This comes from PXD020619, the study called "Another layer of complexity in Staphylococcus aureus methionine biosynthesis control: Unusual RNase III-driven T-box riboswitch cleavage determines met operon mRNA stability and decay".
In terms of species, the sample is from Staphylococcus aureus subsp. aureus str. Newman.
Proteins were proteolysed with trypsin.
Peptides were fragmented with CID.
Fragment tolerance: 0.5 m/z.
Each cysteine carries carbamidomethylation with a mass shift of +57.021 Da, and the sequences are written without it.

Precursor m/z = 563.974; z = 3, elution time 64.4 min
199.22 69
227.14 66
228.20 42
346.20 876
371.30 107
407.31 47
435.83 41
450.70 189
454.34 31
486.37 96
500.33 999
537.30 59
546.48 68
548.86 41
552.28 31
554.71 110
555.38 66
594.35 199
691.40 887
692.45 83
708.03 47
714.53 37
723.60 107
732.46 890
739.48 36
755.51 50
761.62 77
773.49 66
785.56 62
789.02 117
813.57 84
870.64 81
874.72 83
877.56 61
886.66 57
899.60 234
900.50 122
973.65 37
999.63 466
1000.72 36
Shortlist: {"IIARPYVGEPGNFTR": "99%"}
Intensity explained: 78%; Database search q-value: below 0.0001; Species: Staphylococcus aureus; Observed mass: 1688.900 Da; Residues whose order the peaks leave open: A3-R4, P5-Y6, N12-F13, T14-R15
Matched peaks:
199.22 69 a2
227.14 66 b2
228.20 42 unknown
346.20 876 y6^2
371.30 107 unknown
407.31 47 b7^2
435.83 41 b8^2
450.70 189 unknown
454.34 31 b4
486.37 96 unknown
500.33 999 b9^2
537.30 59 y4
546.48 68 unknown
548.86 41 b10^2
552.28 31 unknown
554.71 110 unknown
555.38 66 unknown
594.35 199 y5
691.40 887 y6
692.45 83 y6 iso1
708.03 47 b13^2
714.53 37 b6
723.60 107 y13-H2O^2
732.46 890 y13^2
739.48 36 unknown
755.51 50 unknown
761.62 77 unknown
773.49 66 unknown
785.56 62 unknown
789.02 117 y14^2
813.57 84 b7
870.64 81 b8
874.72 83 unknown
877.56 61 y8
886.66 57 unknown
899.60 234 unknown
900.50 122 unknown
973.65 37 unknown
999.63 466 b9
1000.72 36 b9 iso1